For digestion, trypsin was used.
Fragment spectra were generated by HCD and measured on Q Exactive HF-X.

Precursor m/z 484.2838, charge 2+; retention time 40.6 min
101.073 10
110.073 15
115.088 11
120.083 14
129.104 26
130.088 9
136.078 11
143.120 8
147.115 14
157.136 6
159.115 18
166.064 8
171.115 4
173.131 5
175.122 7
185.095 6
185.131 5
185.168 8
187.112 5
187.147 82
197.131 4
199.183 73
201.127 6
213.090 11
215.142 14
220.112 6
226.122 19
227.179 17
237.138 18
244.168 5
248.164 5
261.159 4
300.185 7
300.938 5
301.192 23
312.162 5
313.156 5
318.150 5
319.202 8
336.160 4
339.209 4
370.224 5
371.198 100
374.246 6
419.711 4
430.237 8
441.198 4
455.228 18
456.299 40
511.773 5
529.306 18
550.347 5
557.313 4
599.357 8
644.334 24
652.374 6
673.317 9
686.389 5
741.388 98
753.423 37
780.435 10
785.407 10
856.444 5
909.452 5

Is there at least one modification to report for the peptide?
None to report.

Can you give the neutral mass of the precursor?
The expression (m/z − 1.00728) × 2 evaluates to 966.553 Da.

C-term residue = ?
Lysine, K.

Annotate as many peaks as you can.
y1 = 147.115 | y2 = 244.168 | y3 = 301.192 | y4 = 430.237 | y5 = 529.306 | y6 = 644.334 | y7 = 741.388 | y7 2+ = 371.198 | b2 = 227.179 | y1-H2O = 129.104 | y1-NH3 = 130.088 | a2 = 199.183 | int(PD-CO) = 185.095 | int(PD) = 213.090 | int(PDV) = 312.162

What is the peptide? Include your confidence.
* LLPDVEGPK, 99%
Probable co-eluting peptide: VHPGHFYALPQSPQLNK/4 at m/z 484.01, with b2 = 237.138 | y2 = 261.159 | y3 = 374.246 | y5 = 599.357 | y6 = 686.389 | b8 = 909.452